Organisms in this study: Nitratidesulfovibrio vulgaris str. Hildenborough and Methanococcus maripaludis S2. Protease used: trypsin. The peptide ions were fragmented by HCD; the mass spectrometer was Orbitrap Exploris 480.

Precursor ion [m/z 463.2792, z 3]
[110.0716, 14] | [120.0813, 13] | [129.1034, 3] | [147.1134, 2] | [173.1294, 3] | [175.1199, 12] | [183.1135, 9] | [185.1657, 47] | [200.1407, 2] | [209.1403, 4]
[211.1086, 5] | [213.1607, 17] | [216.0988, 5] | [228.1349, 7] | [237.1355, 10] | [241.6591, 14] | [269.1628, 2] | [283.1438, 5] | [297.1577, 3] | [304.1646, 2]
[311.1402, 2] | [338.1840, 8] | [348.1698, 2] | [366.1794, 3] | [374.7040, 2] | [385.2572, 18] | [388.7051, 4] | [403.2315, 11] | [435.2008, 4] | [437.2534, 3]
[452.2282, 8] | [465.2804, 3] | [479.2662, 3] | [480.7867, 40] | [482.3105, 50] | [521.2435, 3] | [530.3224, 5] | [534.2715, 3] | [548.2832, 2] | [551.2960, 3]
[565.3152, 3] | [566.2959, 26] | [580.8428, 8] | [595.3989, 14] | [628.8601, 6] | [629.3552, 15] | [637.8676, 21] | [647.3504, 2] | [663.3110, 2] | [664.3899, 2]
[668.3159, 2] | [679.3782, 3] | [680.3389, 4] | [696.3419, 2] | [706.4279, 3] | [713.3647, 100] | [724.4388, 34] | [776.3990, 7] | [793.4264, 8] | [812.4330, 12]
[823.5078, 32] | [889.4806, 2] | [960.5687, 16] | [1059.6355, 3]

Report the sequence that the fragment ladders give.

Taking the precursor at m/z 463.2792 with its charge of 3+, we get a neutral mass of 1386.816 Da.

y series, read from the C-terminus, beginning at water plus a proton (19.018):
y1 175.1199: +156.1021 = R
y3 385.2572: +210.1373 = a mass that would fit L/I + P
y4 482.3105: +97.0533 = P
y5 595.3989: +113.0884 = L/I
y6 724.4388: +129.0399 = E
y7 823.5078: +99.0690 = V
y8 960.5687: +137.0609 = H
y9 1059.6355: +99.0668 = V
From: last y ion; to: whole peptide (MH+); difference: 328.19 = unidentified residues

Series: b; read from: N-terminus; start: a proton (1.007):
b2 228.1349: +227.1276 = a mass that would fit A + R, or L/I + N, or Q + V
b? 565.3152: +337.1803 = unidentified residues
b? 793.4264: +228.1112 = a mass that would fit D + L/I, or E + V, or M + P

From b 228.1349, y 1059.6355 and the neutral mass: 101.06 = T

Together the steps give <227.1276>TVHVELP<210.1373>R, with each open stretch written as its mass. Each L may be isoleucine.

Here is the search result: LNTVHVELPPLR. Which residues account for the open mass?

LN accounts for the 227.1276 gap (calc. 227.127).
PL accounts for the 210.1373 gap (calc. 210.137).
The whole peptide comes to 1386.798 Da, against 1386.816 measured.

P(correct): 99%
Fragment matches:
ion	m/z
y4	482.31
y8^2	480.79
y6	724.44
y7	823.51
y11^2	637.87
y3	385.26
y8	960.57
y11-17^2	629.36
imm(H)	110.07
y5	595.40
y4^2	241.66
y1	175.12
int. VH	237.14
int. TVH	338.18
y10^2	580.84
b7	793.43
int. NTVH	452.23
b2	228.13
b7-17	776.40
y11-18^2	628.86
y9^2	530.32
int. NT	216.10
b2-17	211.11
int. VH-28	209.14
b7-17^2	388.71
y4-17	465.28
int. HVEL	479.27
y6-18	706.43
int. TVHV	437.25
y9	1059.64
b5	565.32
int. HVE	366.18
int. HVE-18	348.17
b6-17	647.35
a2	200.14
b5-17	548.28
b8-17	889.48